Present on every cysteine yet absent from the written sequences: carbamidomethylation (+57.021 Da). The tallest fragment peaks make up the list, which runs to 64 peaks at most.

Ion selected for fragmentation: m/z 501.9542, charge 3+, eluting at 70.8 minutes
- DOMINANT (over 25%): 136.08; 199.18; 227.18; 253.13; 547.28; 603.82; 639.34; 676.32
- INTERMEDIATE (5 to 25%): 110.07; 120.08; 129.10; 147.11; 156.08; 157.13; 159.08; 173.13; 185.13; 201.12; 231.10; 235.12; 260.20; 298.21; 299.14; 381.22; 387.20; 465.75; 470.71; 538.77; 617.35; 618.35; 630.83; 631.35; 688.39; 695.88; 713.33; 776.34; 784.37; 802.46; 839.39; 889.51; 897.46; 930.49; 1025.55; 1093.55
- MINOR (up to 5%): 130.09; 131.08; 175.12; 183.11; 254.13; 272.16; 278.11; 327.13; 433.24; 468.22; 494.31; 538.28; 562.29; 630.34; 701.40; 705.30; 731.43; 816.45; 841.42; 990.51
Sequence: LLALYNQGHIKPH
Probability correct: 99%
Other possibilities: nothing close
PTMs: none
Explained intensity: 66%
Backbone bonds with an ion: 10 of 12
Source protein: Synaptic vesicle membrane protein VAT-1 homolog (VAT1, Q99536)
Residues: 345-357
Residues the ladder does not order: N6-Q7, G8-H9
Fragment annotation: 110.07 = H immonium | 136.08 = Y immonium | 156.08 = y1+ | 157.13 = int LA-CO | 185.13 = int LA | 199.18 = a2+ | 227.18 = b2+ | 235.12 = y2-H2O+ | 253.13 = y2+ | 278.11 = int YN | 298.21 = b3+ | 381.22 = y3+ | 465.75 = y8++ | 494.31 = y4+ | 538.77 = y9-NH3++ | 547.28 = y9++ | 603.82 = y10++ | 630.83 = y11-NH3++ | 639.34 = y11++ | 688.39 = y6+ | 695.88 = y12++ | 930.49 = y8+ | 1093.55 = y9+

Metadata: The analysed material came from Homo sapiens. Experimental condition: material: glioblastoma cell line cells. Note that fragmentation was by HCD.